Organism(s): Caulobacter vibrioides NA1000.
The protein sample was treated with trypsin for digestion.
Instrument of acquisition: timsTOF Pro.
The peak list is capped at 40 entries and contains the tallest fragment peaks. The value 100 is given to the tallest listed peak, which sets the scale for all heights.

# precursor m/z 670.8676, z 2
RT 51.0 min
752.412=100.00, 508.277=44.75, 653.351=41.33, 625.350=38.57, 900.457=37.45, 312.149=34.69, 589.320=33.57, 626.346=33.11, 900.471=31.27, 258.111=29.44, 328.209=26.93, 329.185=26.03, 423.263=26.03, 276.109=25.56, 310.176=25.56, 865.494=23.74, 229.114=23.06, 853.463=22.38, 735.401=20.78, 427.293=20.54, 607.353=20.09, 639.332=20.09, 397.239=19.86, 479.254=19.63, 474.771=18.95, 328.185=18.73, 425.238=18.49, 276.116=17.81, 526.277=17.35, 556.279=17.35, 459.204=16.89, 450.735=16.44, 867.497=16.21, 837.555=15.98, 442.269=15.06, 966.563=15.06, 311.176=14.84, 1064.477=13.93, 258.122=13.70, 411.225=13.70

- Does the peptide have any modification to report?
  No reportable modification.

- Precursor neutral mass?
  The expression (m/z − 1.00728) × 2 evaluates to 1339.721 Da.

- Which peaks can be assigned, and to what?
  y2 +QE = 276.116, y5 +ITV = 589.320, y8 +PDV = 900.471, b2 +EV = 229.114, b3 +V = 328.185, b6 +IPD = 653.351, b7 +V = 752.412, b8 +I = 865.494, b9 +T = 966.563, y2-H2O = 258.111, y4-NH3 = 459.204, b3-H2O = 310.176, b4-H2O = 423.263, a6 = 625.350, int. VIPD = 425.238

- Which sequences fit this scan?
  EVVIPDVITVQE
Conf.: 99%